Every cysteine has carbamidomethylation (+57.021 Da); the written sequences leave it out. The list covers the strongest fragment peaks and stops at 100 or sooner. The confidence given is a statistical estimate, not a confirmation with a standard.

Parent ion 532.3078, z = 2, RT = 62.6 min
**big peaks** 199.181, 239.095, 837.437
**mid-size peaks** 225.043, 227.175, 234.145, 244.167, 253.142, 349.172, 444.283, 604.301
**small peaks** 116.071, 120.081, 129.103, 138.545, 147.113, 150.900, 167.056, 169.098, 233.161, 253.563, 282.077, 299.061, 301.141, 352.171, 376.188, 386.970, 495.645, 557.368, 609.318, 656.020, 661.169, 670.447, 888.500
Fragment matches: y(1) (147.113) | y(2) (234.145) | y(3) (349.172) | y(7) (837.437) | b(2) (227.175) | y(1)-H2O (129.103) | a(2) (199.181) | int. LDF (376.188) | Imm-F (120.081)
Peptide: LILDFLN[+0.9840]SK
Conf.: confident
Mass error: +4.6 ppm
Bond coverage: 4 of 8
Protein match: WD repeat-containing protein 47 (WDR47, O94967)

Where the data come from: The sample was prepared from Homo sapiens. The proteins underwent trypsin digestion. Fragmentation technique: HCD.